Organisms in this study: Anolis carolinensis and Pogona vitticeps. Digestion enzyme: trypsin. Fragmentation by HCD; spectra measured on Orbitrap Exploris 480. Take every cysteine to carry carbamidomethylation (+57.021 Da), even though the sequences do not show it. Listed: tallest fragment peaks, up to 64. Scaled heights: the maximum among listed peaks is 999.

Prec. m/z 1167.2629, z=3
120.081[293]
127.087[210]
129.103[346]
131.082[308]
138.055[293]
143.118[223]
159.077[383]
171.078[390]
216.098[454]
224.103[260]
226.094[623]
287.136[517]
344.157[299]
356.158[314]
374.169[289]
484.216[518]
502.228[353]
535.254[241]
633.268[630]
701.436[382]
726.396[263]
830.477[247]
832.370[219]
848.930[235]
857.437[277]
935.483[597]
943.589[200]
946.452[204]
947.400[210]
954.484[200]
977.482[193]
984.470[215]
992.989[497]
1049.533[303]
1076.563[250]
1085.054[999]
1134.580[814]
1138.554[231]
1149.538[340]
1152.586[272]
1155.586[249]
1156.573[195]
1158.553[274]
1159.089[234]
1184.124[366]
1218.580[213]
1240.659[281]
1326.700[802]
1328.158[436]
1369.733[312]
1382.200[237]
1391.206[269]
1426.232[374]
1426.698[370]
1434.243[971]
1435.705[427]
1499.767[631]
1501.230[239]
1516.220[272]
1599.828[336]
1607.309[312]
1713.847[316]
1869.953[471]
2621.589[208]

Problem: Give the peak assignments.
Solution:
y1-H2O+: 129.103
a2+: 131.082
b2+: 159.077
internal QS: 216.098
b3+: 287.136
internal QSQ: 344.157
b4-H2O+: 356.158
b4+: 374.169
b5-H2O+: 484.216
b5+: 502.228
b6+: 633.268
y6+: 701.436
y7+: 830.477
y15-NH3++: 848.930
y15++: 857.437
y17++: 935.483
y18-NH3++: 984.470
y18++: 992.989
y19++: 1049.533
y20++: 1085.054
y21++: 1134.580
y22++: 1184.124
y23++: 1240.659
y25++: 1326.700
y12+: 1369.733
y26-NH3++: 1382.200
y27++: 1434.243
y28++: 1499.767
y14+: 1599.828
y30++: 1607.309
y15+: 1713.847
y17+: 1869.953

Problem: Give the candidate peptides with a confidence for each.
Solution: SAQSQMSQGDLVVAIDGVNTEGMTHLEAQNKIK
Reliability: 90%

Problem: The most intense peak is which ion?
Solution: m/z 1085.054 is assigned as y20++, that is, the last 20 residues (AIDGVNTEGMTHLEAQNKIK), charge 2+.